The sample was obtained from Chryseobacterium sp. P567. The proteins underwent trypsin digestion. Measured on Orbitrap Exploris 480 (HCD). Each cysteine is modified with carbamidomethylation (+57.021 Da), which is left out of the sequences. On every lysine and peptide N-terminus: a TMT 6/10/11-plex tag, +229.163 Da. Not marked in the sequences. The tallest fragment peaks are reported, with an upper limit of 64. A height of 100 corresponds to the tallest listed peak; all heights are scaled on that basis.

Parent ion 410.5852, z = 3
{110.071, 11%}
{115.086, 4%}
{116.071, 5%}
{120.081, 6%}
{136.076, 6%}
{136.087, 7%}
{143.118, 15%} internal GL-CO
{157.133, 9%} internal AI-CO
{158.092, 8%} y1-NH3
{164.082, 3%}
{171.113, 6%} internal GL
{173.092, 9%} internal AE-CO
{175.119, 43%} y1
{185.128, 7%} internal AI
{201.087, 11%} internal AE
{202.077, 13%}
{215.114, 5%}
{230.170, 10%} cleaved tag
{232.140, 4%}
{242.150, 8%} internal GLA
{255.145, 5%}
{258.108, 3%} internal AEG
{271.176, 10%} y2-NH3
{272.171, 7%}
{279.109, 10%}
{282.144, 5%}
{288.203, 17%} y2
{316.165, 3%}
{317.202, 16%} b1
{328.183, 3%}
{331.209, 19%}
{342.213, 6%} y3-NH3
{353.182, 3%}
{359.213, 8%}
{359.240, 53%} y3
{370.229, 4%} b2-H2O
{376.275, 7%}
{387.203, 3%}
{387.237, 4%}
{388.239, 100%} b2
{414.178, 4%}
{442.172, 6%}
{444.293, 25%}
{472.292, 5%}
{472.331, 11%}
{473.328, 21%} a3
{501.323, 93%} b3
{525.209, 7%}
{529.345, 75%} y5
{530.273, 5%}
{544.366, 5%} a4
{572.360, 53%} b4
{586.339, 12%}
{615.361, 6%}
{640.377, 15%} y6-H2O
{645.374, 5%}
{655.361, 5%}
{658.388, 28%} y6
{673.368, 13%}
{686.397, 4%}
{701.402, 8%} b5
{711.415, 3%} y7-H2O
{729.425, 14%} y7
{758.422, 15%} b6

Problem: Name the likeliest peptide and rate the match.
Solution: SAIAEGLALR 99%

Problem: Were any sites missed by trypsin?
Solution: Missed sites: 0.